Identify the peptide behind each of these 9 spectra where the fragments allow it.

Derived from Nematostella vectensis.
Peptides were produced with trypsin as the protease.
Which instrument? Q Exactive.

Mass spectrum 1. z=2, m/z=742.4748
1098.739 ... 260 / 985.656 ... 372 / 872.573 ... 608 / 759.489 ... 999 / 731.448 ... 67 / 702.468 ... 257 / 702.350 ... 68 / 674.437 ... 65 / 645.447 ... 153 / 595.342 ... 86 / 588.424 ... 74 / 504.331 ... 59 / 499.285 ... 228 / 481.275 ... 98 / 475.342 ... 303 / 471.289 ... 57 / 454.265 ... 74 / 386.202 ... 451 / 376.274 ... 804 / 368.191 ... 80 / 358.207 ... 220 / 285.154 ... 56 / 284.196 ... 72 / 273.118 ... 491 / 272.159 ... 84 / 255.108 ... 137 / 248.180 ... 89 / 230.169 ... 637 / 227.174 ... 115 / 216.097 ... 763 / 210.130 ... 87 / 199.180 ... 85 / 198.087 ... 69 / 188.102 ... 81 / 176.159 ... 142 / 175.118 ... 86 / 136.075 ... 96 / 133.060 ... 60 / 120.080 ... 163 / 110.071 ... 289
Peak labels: 376.27 y1 +K(+229.16) | 475.34 y2 +V | 588.42 y3 +L | 645.45 y4 +G | 702.47 y5 +G | 759.49 y6 +G | 872.57 y7 +L | 985.66 y8 +I | 1098.74 y9 +I | 216.10 b2 +NT | 273.12 b3 +G | 386.20 b4 +I | 499.29 b5 +I | 198.09 b2-H2O | 255.11 b3-H2O | 368.19 b4-H2O | 481.28 b5-H2O | 595.34 b6-NH3 | 188.10 a2 | 358.21 a4 | 471.29 a5 | 199.18 II-CO internal | 227.17 II internal | 272.16 TGI internal | 284.20 GII internal | 285.15 LGGG internal | 230.17 tag ion
Proposed peptide: NTGIIILGGGLVK(+229.16) (confidence 0.99)

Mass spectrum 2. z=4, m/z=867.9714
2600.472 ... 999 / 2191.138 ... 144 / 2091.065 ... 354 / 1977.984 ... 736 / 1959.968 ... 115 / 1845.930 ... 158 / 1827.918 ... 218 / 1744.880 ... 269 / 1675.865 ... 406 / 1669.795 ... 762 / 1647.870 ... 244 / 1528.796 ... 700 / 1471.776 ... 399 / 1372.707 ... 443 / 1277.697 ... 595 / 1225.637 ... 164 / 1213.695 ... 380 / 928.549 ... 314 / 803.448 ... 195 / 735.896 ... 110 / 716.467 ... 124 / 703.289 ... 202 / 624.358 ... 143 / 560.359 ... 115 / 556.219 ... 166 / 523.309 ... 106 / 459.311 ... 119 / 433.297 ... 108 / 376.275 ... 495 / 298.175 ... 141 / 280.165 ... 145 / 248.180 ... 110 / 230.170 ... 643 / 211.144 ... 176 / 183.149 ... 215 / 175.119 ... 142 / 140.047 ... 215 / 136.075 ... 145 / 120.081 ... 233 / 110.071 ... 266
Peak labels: 376.28 y1 +K(+229.16) | 523.31 y2 +M(+15.99) | 624.36 y3 +T | 1277.70 y9 | 716.47 b2 +(+229.16)-K(+229.16)E | 928.55 b4 +PN(+0.98) | 1225.64 b6 +HC(+57.02) | 1372.71 b7 +F | 1471.78 b8 +V | 1528.80 b9 +G | 1675.87 b10 +F | 1977.98 b13 +STN | 2091.07 b14 +L | 459.31 y2-CH4SO | 560.36 y3-CH4SO | 803.45 y5-CH4SO | 1213.70 y9-CH4SO | 1744.88 b11-H2O | 1845.93 b12-H2O | 1959.97 b13-H2O | 1647.87 a10 | 183.15 PL-CO internal | 211.14 PL internal | 280.17 PLS-H2O internal | 298.18 PLS internal | 110.07 immonium H | 120.08 immonium F | 230.17 tag ion
Proposed peptide: (+229.16)-K(+229.16)EPN(+0.98)HC(+57.02)FVGFSTNLVPLSINETM(+15.99)K(+229.16) isolated at M+2 (confidence 0.90)

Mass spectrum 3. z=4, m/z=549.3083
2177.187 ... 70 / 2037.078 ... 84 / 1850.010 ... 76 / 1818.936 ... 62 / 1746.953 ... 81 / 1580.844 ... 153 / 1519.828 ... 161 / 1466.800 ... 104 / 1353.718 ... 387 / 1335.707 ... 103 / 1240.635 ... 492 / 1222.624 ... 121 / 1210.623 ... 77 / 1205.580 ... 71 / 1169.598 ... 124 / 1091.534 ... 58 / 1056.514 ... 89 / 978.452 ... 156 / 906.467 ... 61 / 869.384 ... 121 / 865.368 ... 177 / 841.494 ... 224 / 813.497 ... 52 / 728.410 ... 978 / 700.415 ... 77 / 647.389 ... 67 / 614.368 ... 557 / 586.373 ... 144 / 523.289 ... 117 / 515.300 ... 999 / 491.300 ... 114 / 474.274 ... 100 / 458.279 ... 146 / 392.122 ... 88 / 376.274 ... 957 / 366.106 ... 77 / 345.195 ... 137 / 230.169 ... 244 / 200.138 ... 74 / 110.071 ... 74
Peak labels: nothing assigned
Proposed peptide: none found

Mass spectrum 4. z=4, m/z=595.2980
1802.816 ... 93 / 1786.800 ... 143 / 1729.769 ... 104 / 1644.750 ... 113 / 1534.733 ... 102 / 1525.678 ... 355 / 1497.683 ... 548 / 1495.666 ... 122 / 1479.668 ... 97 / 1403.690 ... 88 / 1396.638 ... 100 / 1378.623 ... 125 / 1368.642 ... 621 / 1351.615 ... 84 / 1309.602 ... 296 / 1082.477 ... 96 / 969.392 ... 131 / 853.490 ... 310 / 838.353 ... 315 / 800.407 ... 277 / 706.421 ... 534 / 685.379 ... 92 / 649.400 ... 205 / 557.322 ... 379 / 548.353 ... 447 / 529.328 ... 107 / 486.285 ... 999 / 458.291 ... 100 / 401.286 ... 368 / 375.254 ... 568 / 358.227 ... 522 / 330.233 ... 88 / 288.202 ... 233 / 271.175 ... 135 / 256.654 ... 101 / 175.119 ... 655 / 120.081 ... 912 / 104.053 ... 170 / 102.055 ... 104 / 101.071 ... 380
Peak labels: 175.12 y1 +R | 288.20 y2 +L | 401.29 y3 +L | 548.35 y4 +F | 649.40 y5 +T | 706.42 y6 +G | 853.49 y7 +F | 358.23 b1 +(+229.16)-Q | 486.29 b2 +Q | 557.32 b3 +A | 685.38 b4 +Q | 838.35 b5 +D(+37.95) | 969.39 b6 +M | 1082.48 b7 +L | 1309.60 b9 +IN | 1396.64 b10 +S | 1525.68 b11 +E | 1729.77 b13 +FG | 271.18 y2-NH3 | 1378.62 b10-H2O | 330.23 a1 | 458.29 a2 | 529.33 a3 | 1368.64 a10 | 1497.68 a11 | 101.07 immonium Q | 102.06 immonium E | 104.05 immonium M | 120.08 immonium F
Proposed peptide: (+229.16)-QQAQDMLINSEFGTFLLR plus a calcium ion in place of two protons (+37.947 Da), site not determined (confidence 0.90)

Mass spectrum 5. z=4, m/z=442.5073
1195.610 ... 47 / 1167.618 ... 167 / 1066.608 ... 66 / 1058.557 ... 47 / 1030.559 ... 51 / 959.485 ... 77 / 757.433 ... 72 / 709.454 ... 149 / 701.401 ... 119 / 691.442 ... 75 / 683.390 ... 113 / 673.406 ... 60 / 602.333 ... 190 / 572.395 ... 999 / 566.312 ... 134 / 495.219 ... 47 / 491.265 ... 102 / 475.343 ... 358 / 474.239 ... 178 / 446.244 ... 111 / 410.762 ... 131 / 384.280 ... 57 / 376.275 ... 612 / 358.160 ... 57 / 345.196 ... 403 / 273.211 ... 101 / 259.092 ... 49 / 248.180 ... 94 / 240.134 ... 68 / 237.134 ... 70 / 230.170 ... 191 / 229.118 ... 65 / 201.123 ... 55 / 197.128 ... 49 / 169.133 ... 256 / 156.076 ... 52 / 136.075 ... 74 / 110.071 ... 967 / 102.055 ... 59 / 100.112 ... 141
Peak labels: 376.28 y1 +K(+229.16) | 475.34 y2 +V | 572.40 y3 +P | 709.45 y4 +H | 1066.61 y7 +EEV | 602.33 b3 +DEK(+229.16) | 701.40 b4 +V | 959.49 b6 +EE | 1058.56 b7 +V | 1195.61 b8 +H | 691.44 y4-H2O | 683.39 b4-H2O | 673.41 a4 | 1030.56 a7 | 1167.62 a8 | 169.13 PV-CO internal | 197.13 PV internal | 201.12 VE-CO internal | 229.12 VE internal | 237.13 VH internal | 259.09 EE internal | 358.16 VEE internal | 495.22 EEVH internal | 102.06 immonium E | 110.07 immonium H | 230.17 tag ion
Proposed peptide: DEK(+229.16)VEEVHPVK(+229.16) (confidence 0.99)

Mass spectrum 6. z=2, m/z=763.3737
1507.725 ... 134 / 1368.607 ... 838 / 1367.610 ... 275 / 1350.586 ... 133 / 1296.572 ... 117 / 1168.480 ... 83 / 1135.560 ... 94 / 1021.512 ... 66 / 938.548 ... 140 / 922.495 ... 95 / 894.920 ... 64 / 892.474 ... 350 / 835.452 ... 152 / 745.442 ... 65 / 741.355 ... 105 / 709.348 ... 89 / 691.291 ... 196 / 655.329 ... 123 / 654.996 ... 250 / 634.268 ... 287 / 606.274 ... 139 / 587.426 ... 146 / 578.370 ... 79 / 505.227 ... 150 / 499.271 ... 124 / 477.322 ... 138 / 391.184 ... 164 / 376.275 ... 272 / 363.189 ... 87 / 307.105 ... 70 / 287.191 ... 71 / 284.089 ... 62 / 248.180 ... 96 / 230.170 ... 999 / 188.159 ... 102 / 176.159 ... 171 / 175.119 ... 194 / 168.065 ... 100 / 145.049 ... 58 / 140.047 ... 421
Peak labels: 376.28 y1 +K(+229.16) | 477.32 y2 +T | 578.37 y3 +T | 835.45 y5 +PC(+57.02) | 892.47 y6 +G | 1021.51 y7 +E | 505.23 b2 +(+229.16)-C(+57.02)N(+0.98) | 634.27 b3 +E | 691.29 b4 +G | 606.27 a3 | 230.17 tag ion
Proposed peptide: (+229.16)-C(+57.02)N(+0.98)EGPC(+57.02)TTK(+229.16) (confidence 0.99)

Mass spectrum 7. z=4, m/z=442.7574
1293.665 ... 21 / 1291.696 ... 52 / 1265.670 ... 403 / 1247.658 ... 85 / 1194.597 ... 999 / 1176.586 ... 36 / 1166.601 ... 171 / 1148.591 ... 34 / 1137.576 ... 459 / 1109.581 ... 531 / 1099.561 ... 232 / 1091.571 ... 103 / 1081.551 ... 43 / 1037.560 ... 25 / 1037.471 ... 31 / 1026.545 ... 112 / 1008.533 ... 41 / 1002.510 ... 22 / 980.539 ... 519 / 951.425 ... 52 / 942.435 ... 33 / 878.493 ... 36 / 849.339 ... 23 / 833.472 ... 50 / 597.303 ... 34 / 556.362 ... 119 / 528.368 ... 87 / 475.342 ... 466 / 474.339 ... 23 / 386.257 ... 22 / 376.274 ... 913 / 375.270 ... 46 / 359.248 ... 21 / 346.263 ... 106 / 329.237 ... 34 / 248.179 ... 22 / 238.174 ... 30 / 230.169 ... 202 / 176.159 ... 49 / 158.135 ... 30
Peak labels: 376.27 y1 +K(+229.16) | 475.34 y2 +V | 238.17 y2 2+ | 1002.51 y7 | 1099.56 y8 +P | 329.24 b1 +(+229.16)-V | 556.36 b3 +NI | 1137.58 b8 | 1194.60 b9 +G | 1293.67 b10 +V | 359.25 y1-NH3 | 1081.55 y8-H2O | 1176.59 b9-H2O | 528.37 a3 | 1109.58 a8 | 1166.60 a9 | 1265.67 a10 | 230.17 tag ion
Proposed peptide: (+229.16)-VNIIPGFEGVVK(+229.16) + a calcium ion in place of two protons (+37.947 Da) (site open) (confidence 0.90)

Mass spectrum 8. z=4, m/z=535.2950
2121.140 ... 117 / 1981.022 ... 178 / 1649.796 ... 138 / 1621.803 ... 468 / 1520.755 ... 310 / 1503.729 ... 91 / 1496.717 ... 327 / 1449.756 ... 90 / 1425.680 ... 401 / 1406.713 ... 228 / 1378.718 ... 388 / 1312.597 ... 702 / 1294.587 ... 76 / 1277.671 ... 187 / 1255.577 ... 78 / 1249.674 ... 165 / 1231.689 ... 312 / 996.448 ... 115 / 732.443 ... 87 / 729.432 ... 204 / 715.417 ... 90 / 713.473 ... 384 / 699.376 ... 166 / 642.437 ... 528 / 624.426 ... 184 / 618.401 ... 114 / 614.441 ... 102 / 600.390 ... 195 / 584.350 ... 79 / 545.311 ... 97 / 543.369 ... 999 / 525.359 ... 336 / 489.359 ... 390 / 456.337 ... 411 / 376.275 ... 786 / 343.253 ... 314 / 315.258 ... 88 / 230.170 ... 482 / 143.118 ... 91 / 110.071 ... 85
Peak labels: 376.28 y1 +K(+229.16) | 489.36 y2 +L | 618.40 y3 +E | 732.44 y4 +N | 1255.58 y9 | 1312.60 y10 +G | 1425.68 y11 +L | 1496.72 y12 +A | 343.25 b1 +(+229.16)-L | 456.34 b2 +I | 543.37 b3 +S | 642.44 b4 +V | 713.47 b5 +A | 1406.71 b12 | 1520.76 b13 +N | 1649.80 b14 +E | 600.39 y3-H2O | 715.42 y4-NH3 | 996.45 y6-NH3 | 1294.59 y10-H2O | 525.36 b3-H2O | 624.43 b4-H2O | 1503.73 b13-NH3 | 315.26 a1 | 614.44 a4 | 1378.72 a12 | 1621.80 a14 | 230.17 tag ion
Proposed peptide: (+229.16)-LISVALGGQGNENELK(+229.16) with a calcium ion in place of two protons (+37.947 Da); the site is not settled (confidence 0.90)

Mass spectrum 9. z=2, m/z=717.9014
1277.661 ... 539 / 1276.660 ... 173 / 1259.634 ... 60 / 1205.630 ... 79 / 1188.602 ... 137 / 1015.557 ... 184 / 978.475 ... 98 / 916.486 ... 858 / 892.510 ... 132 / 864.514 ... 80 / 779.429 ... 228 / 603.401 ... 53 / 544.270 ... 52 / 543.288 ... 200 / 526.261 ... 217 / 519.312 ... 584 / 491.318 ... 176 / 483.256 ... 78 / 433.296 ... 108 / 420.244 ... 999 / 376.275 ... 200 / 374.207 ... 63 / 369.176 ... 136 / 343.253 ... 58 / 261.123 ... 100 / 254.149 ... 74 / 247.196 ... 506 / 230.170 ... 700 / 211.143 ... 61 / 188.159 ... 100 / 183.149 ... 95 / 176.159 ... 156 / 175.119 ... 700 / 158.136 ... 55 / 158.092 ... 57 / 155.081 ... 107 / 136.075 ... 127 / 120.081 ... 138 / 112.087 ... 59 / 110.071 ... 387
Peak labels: 175.12 y1 +R | 543.29 y5 | 916.49 y8 +PYI | 1015.56 y9 +V | 420.24 b1 +(+229.16)-W(+3.99) | 519.31 b2 +V | 779.43 b4 +PY | 892.51 b5 +I | 158.09 y1-NH3 | 526.26 y5-NH3 | 491.32 a2 | 864.51 a5 | 155.08 PG internal | 183.15 IP-CO internal | 211.14 IP internal | 254.15 PGV internal | 261.12 PY internal | 369.18 PGVD internal | 374.21 PYI internal | 112.09 immonium R-NH3 | 136.08 immonium Y | 230.17 tag ion
Proposed peptide: (+229.16)-W(+3.99)VPYIPGVDR (confidence 0.90)